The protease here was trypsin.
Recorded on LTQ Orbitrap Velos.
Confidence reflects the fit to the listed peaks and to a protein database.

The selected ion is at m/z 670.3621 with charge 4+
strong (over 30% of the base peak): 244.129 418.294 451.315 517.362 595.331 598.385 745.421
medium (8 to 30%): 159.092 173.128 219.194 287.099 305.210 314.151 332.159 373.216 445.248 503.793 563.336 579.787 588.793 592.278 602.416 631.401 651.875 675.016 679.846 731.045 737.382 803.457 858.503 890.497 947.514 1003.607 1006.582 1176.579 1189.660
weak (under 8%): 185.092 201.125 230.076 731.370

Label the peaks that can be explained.
451.315 -> y1; 598.385 -> y2; 745.421 -> y3; 373.216 -> y3++; 858.503 -> y4; 1189.660 -> y7; 595.331 -> y7++; 651.875 -> y8++; 418.294 -> b1; 517.362 -> b2; 631.401 -> b3; 803.457 -> b5; 890.497 -> b6; 947.514 -> b7; 1176.579 -> b9; 563.336 -> y7-CH4SO++; 173.128 -> int. IS-CO; 185.092 -> int. PS; 201.125 -> int. IS; 230.076 -> int. ND; 287.099 -> int. NDG; 314.151 -> int. PSF-H2O; 332.159 -> int. PSF; 592.278 -> int. PSFLM(ox); 305.210 -> whole tag

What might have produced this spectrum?
(itraq8)-LVNDGSGNDISIPSFLM(ox)FK(itraq8)
Probability: 99%
Competing matches: none

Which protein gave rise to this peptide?
PA domain-containing protein (PHATRDRAFT_46131, B7G059), residues 150 to 168.

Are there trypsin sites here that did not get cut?
Missed sites: 0.